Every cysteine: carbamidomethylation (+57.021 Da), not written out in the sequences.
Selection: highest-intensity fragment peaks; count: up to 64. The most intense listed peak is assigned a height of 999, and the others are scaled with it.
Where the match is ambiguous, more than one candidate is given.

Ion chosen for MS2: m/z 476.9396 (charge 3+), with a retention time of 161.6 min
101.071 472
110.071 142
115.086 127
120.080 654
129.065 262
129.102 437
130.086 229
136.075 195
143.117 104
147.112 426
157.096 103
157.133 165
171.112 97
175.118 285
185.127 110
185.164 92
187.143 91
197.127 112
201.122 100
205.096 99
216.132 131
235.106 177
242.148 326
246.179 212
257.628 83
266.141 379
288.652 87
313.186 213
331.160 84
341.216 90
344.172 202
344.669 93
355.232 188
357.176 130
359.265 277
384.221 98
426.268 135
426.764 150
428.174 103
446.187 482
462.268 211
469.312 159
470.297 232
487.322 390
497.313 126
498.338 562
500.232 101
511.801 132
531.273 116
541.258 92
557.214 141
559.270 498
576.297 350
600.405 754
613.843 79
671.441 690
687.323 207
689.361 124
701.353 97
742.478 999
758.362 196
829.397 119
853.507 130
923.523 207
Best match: SKDDLQAAIQLVK - 0.99
Precursor error: -1.0 ppm
Share of listed intensity explained: 62%
Backbone bonds with an ion: 11 of 12
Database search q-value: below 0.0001
Measured neutral mass: 1427.797 Da
Residues whose order the peaks leave open: S1-K2
Annotated peaks: imm Q (101.071); y1-H2O (129.102); y1-NH3 (130.086); y1 (147.112); internal-AI-CO (157.133); internal-AI (185.127); b2 (216.132); internal-LQ (242.148); y2 (246.179); internal-LQA (313.186); b3 (331.160); internal-QLV (341.216); b6 2+ (344.172); internal-IQL (355.232); internal-DLQ (357.176); y3 (359.265); internal-LQAA (384.221); internal-AIQL (426.268); b4-H2O (428.174); b4 (446.187); y4-H2O (469.312); y4-NH3 (470.297); y4 (487.322); a5 (531.273); b5-H2O (541.258); b5 (559.270); y5 (600.405); y6 (671.441); b6 (687.323); y7 (742.478); b7 (758.362); b8 (829.397); y8-NH3 (853.507)

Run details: Sample conditions: organism: Synechococcus; treatment: cyanophage infection. Digested with trypsin. Fragmentation was carried out by HCD, with Q Exactive as the instrument.